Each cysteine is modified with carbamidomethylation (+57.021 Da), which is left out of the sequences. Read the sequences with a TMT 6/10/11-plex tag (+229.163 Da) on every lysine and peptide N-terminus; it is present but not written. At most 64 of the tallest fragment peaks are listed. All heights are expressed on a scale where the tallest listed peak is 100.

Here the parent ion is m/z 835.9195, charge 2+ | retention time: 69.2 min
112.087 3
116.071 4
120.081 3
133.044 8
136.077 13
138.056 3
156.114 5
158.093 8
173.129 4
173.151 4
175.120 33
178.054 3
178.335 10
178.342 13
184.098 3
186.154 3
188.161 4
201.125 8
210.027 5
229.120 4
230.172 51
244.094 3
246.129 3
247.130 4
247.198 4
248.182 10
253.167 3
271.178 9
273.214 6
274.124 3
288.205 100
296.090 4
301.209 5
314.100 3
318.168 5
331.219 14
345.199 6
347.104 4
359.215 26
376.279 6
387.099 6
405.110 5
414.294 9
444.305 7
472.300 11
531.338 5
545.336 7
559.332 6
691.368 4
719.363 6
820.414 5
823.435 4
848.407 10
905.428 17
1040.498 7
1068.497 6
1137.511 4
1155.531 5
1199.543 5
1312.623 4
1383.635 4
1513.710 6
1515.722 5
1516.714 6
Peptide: ELSCEGYSIDLR [99%]
Formula: C68[13C]4H116N17[15N]O25S
Theoretical neutral mass: 1669.8184 Da
Precursor mass error: +3.6 ppm
Intensity explained: 70%
Bond coverage: 10 of 11
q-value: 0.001
Fragment annotation:
  288.205 y2
  230.172 whole tag
  175.120 y1
  359.215 b1
  905.428 b6
  331.219 a1
  136.077 Y immonium
  472.300 b2
  848.407 b5
  271.178 y2-NH3
  158.093 y1-NH3
  201.125 LS internal
  133.044 C(cam) immonium
  444.305 a2
  1040.498 a7
  559.332 b3
  719.363 b4
  1068.497 b7
  1199.543 y10
  531.338 a3
  1155.531 b8
  820.414 a5
  229.120 ID internal
  691.368 a4
  823.435 y7
  1383.635 b10
  347.104 CEG internal
  1137.511 b8-H2O
  1312.623 y11
  173.129 LS-CO internal
  112.087 R-NH3 immonium

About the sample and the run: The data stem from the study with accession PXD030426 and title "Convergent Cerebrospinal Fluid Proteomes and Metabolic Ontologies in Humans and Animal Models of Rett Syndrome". Organisms in this study: Homo sapiens and Rattus norvegicus. Digest: trypsin. Spectra were recorded on Orbitrap Fusion Lumos using HCD fragmentation.